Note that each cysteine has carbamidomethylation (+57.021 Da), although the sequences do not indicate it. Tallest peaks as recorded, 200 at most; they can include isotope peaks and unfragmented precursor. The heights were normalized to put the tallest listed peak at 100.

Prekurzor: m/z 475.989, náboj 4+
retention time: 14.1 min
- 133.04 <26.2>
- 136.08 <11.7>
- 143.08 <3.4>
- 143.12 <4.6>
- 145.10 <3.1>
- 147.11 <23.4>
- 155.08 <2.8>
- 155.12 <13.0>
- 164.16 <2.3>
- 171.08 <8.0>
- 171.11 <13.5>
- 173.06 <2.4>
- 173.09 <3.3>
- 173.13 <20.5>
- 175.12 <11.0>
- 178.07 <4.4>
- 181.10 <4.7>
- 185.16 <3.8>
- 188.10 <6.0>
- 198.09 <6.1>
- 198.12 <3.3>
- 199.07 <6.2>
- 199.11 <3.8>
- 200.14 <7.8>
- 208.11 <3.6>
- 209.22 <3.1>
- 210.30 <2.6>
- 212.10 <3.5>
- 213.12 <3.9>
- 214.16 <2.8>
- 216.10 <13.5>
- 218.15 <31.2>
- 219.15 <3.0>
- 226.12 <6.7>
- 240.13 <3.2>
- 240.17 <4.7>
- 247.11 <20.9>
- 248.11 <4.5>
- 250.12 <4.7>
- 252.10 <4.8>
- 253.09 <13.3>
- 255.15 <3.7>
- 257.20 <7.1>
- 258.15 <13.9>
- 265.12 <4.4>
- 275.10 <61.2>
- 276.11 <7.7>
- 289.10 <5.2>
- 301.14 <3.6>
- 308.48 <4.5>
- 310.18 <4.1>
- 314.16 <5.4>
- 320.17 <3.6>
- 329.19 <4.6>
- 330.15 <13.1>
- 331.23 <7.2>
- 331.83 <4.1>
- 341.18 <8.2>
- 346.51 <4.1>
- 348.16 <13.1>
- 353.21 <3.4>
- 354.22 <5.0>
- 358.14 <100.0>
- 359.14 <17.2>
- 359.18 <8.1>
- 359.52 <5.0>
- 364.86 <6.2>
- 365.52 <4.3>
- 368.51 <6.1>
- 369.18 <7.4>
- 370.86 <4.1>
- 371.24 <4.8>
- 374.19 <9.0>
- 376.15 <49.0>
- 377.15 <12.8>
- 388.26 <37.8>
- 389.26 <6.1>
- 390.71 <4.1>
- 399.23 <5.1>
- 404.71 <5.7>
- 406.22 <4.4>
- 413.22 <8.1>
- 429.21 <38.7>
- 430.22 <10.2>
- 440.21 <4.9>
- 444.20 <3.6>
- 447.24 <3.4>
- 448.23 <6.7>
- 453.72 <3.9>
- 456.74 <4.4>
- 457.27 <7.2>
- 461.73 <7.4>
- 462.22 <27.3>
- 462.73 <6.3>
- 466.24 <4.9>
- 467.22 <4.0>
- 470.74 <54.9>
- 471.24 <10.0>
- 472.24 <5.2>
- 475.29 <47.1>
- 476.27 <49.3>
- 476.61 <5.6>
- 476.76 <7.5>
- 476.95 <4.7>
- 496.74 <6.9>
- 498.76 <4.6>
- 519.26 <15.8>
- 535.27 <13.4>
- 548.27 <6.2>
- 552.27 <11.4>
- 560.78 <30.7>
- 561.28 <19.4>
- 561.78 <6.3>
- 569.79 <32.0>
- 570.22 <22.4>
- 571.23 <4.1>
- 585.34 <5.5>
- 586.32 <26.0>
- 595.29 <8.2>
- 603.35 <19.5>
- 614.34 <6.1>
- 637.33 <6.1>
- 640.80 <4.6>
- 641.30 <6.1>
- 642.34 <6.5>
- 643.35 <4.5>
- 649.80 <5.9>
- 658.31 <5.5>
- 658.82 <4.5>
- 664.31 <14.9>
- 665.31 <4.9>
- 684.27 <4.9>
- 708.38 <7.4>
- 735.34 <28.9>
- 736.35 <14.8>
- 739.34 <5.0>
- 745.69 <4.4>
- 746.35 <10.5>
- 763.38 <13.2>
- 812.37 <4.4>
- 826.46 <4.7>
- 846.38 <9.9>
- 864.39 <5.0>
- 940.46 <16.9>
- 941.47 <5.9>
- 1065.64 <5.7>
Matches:
1. KKNPGYHDPTCQSGLAK: confident, 99%
Calculated mass: 1899.9261 Da; Share of listed intensity explained: 34%; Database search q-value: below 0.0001; Source protein: Ribosomal protein YmL11, mitochondrial (FUG_LOCUS55406, A0A2H3FNG9); Location: 237-253; Species: Gibberella zeae; Neutral mass: 1899.927 Da; Residues whose order the peaks leave open: P4-H7, Q12-S13
Annotation: 147.11 y1; 218.15 y2; 331.23 y3; 388.26 y4; 603.35 y6; 763.38 y7; 257.20 b2; 371.24 b3; 413.22 b7(2+); 940.46 b8; 470.74 b8(2+); 314.16 b8(3+); 519.26 b9(2+); 346.51 b9(3+); 569.79 b10(2+); 649.80 b11(2+); 200.14 y2-H2O; 585.34 y6-H2O; 586.32 y6-NH3; 746.35 y7-NH3; 240.17 b2-NH3; 354.22 b3-NH3; 404.71 b7-NH3(2+); 461.73 b8-H2O(2+); 462.22 b8-NH3(2+); 560.78 b10-H2O(2+); 640.80 b11-H2O(2+); 641.30 b11-NH3(2+); 240.13 int(SGL-H2O); 258.15 int(SGL); 133.04 Imm-C(cam); 136.08 Imm-Y; 219.15 y2 iso1; 389.26 y4 iso1; 462.73 b8-NH3(2+) iso1; 471.24 b8(2+) iso1; 561.28 b10-H2O(2+) iso1; 561.78 b10-H2O(2+) iso2; 941.47 b8 iso1

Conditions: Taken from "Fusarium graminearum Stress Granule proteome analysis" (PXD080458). Sample from Fusarium graminearum. The peptides come from proteins digested with trypsin. These spectra were measured on Q Exactive.